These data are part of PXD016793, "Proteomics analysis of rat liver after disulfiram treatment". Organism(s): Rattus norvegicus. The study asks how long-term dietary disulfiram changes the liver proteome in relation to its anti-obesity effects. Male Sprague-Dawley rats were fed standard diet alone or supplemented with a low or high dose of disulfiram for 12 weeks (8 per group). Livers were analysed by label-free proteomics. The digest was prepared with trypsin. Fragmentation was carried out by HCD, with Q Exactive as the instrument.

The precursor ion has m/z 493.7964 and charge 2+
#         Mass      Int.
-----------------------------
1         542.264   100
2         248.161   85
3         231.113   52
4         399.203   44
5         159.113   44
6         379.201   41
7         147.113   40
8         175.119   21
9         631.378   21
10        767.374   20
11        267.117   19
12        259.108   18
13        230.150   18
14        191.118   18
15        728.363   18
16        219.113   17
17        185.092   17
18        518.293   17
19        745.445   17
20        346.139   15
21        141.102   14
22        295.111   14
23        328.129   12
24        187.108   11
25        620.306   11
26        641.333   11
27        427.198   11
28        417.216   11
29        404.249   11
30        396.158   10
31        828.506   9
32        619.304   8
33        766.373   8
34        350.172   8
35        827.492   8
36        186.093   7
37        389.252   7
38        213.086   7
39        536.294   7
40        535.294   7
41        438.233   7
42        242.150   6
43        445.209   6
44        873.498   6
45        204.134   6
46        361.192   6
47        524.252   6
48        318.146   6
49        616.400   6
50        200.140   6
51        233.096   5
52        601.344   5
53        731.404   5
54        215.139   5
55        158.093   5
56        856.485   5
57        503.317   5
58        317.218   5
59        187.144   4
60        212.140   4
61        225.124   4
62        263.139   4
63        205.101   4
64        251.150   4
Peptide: IQELVSGLK
Reliability: 0.90
Modifications: none
Chemical formula: C44H79N11O14
Theoretical neutral mass: 985.5808 Da
Precursor error: -2.6 ppm
Intensity explained: 11%
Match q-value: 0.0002
Source protein: Serine protease inhibitor A3M (Serpina3m, Q63556)
Protein's organism: Rattus norvegicus
Annotation: 147.113 [y_1], 745.445 [y_7], 404.249 [y_4], 242.150 [b_2], 873.498 [y_8], 616.400 [y_6], 856.485 [y_8-NH3], 503.317 [y_5], 317.218 [y_3], 225.124 [b_2-NH3]
Likely also present: DPPPKDPVIETIR/3 at m/z 492.94, with 175.119 [y_1], 213.086 [b_2], 389.252 [y_3], 518.293 [y_4], 631.378 [y_5], 827.492 [y_7]